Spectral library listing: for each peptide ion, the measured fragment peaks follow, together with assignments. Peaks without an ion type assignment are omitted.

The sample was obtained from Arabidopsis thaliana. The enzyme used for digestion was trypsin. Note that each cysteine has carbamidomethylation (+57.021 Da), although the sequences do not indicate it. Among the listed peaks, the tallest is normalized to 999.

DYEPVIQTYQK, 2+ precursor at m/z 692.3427
147.113/67 y1
251.103/999 a2
279.097/302 b2
310.214/82 int(PVI)
408.139/76 b3
488.776/142 y8^2
539.285/90 y4
667.344/303 y5
780.430/306 y6
879.500/84 y7
976.548/861 y8
Reliability: very strong

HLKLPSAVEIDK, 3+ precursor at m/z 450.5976
143.117/257 int(AV-CO)
147.113/979 y1
167.081/153 int(PS-H2O)
171.112/260 int(AV)
185.091/181 int(PS)
201.123/278 int(VE-CO)
223.155/710 a2
229.119/395 int(VE)
237.662/233 b4-H2O^2
242.187/246 int(LK)
251.150/942 b2
262.139/857 y2
300.156/257 int(AVE)
355.198/344 int(PSAV)
374.225/237 b7^2
375.224/569 y3
379.245/314 b3
429.732/538 y8^2
444.593/677 precursor-H2O^3
474.319/559 b4-H2O
486.253/349 y4-H2O
488.283/325 b9^2
492.328/227 b4
504.264/751 y4
603.335/720 y5
674.370/594 y6
761.401/999 y7
858.453/254 y8
Reliability: very strong

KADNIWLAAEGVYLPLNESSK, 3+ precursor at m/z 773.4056
147.113/85 y1
159.092/148 immonium W
201.087/85 int(AE)
258.109/123 int(AEG)
263.138/57 b5-NH3^2
320.163/97 int(GVY)
321.180/58 y3
329.147/100 int(AAEG)
331.126/51 int(NES)
364.691/53 b6^2
387.703/438 y7^2
421.233/99 b7^2
444.246/93 y8^2
450.220/95 y4
454.232/154 int(PLNE)
456.751/130 b8^2
525.268/59 b5-NH3
542.293/150 b5
564.263/216 y5
585.300/274 b11^2
626.323/61 b12-NH3^2
677.341/81 y6
730.374/65 y14-H2O^2
756.385/192 y7-H2O
757.377/75 y7-NH3
841.457/340 b7
887.485/716 y8
912.491/368 b8
983.534/307 b9
1050.546/999 y9
1112.575/75 b10
1169.593/848 b11
1206.635/213 y11
1268.673/560 b12
Reliability: very strong

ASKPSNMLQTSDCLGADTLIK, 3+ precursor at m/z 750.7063
147.113/129 y1
242.150/98 int(LQ)
430.179/136 int(PSNM)
474.327/146 y4
589.358/130 y5
716.341/289 b7
717.417/999 y7
829.431/189 b8
830.500/237 y8
990.530/251 y9
1192.586/228 y11
1293.640/452 y12
Reliability: very strong

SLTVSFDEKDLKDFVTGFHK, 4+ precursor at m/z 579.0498
147.113/35 y1
173.129/999 a2
201.124/245 b2
235.107/33 int(SF)
244.129/30 int(KD)
266.162/35 y2-H2O
284.169/34 y2
350.135/39 int(SFD)
488.262/41 b5
589.309/168 y5
596.326/78 y10^2
638.316/79 y16^3
705.031/63 y18^3
835.448/72 y7
913.450/75 b16^2
948.475/69 y16-NH3^2
950.480/158 y8
956.978/620 y16^2
Reliability: very strong